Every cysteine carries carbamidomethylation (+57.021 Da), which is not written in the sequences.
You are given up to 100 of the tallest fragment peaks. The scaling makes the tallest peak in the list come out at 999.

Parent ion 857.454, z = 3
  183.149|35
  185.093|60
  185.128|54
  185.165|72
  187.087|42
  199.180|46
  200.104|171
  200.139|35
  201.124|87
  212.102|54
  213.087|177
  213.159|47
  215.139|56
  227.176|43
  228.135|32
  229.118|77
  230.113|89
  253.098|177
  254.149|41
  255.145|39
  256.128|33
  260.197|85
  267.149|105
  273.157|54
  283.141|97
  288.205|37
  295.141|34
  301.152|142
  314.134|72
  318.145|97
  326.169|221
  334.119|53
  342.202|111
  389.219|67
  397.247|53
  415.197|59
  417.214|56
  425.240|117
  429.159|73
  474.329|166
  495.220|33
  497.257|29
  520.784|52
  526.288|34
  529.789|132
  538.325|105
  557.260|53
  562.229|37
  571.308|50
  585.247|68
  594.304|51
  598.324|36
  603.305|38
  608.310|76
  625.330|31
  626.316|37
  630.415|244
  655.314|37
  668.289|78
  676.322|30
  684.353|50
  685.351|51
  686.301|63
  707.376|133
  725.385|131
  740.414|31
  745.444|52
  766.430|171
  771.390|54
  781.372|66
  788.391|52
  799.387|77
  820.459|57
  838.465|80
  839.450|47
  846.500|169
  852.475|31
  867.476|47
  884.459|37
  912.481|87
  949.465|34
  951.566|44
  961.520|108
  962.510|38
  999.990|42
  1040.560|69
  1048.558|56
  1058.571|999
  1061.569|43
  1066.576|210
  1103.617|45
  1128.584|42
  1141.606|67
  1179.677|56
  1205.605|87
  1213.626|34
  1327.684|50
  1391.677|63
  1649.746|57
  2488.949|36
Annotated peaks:
mz,ion
260.197,y2
474.329,y4
630.415,y6
745.444,y7
846.500,y8
961.520,y9
1058.571,y10
529.789,y10++
1205.605,y11
603.305,y11++
1391.677,y12
200.104,b3
301.152,b4
626.316,b7
725.385,b8
838.465,b9
951.566,b10
1066.576,b11
1179.677,b12
1040.560,y10-H2O
520.784,y10-H2O++
1141.606,y11-CH4SO
571.308,y11-CH4SO++
594.304,y11-H2O++
1327.684,y12-CH4SO
283.141,b4-H2O
495.220,b6-H2O
608.310,b7-H2O
707.376,b8-H2O
820.459,b9-H2O
1048.558,b11-H2O
273.157,a4
598.324,a7
185.093,internal-PD-CO
185.165,internal-LV-CO
199.180,internal-LL-CO
201.124,internal-VT
212.102,internal-GAT-H2O
213.087,internal-PD
213.159,internal-LV
215.139,internal-TL
227.176,internal-LL
229.118,internal-DL
230.113,internal-GAT
314.134,internal-TPD
326.169,internal-PDL
342.202,internal-LLD
415.197,internal-DIW
425.240,internal-PDLV
429.159,internal-PDTD
538.325,internal-PDLVL
562.229,internal-DIWM[Oxidation]
585.247,internal-PDTDGV
Possible peptides:
1. AGATPDLVLLDIWM[Oxidation]PDTDGVTLLK 0.99
Formula: C116H188N26O37S | Calculated mass: 2569.3349 Da | Explained intensity: 69% | Bonds covered: 16 of 23 | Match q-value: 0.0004 | From protein: Two-component system response regulator(CheY-like receiver) (Rmet_3559, Q1LHE5) | Species: Cupriavidus metallidurans

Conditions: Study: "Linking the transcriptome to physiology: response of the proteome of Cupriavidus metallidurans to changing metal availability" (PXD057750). Species sampled: Cupriavidus metallidurans CH34. Conditions of this sample: medium: Tris-buffered mineral salt medium with sodium gluconate. For digestion, trypsin was used. Mass spectrometer: Orbitrap Exploris 480. Fragmentation method: HCD.